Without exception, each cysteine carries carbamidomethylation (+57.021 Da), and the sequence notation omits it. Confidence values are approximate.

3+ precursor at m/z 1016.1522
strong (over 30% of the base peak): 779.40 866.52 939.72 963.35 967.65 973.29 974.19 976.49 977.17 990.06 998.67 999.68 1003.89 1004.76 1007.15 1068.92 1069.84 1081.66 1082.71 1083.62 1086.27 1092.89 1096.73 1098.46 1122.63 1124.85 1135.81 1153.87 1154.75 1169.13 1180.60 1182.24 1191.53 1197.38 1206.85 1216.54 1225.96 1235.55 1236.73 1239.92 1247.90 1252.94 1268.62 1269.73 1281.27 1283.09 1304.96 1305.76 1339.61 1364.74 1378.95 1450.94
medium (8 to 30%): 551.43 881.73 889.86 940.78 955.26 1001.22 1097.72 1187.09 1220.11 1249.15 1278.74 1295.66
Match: FVNQYVEEIIEDLDAGDETSDLLFGSK
Chance of being right: 90%
Competing matches: n/a
Elemental formula: C135H204N30O50 | Calculated mass: 3045.4343 Da | Error: +0.2 ppm | Explained intensity: 28% | Bonds covered: 12 of 26 | Order not fixed by the main ion series: F1-I9, D12-D14, G16-D17, D21-L22, L23-F24, G25-S26
Fragment ions: y5 at 551.43; y7 at 779.40; y8 at 866.52; y9 at 967.65; y10 at 1096.73; y12 at 1268.62; y13 at 1339.61; y18^2 at 963.35; b9 at 1122.63; b10 at 1235.55; b11 at 1364.74; b15^2 at 889.86; b24^2 at 1378.95; b26^2 at 1450.94; y10 13C at 1097.72; b10 13C at 1236.73; y12 13C at 1269.73

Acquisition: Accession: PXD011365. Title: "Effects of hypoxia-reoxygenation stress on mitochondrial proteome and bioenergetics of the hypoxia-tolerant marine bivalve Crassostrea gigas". In terms of species, the sample is from Magallana gigas. Sample details: material: gill mitochondria; extract: phosphoprotein-enriched mitochondrial proteins. Cleaved with trypsin. MS2 resolution: low (0.5 m/z tolerance).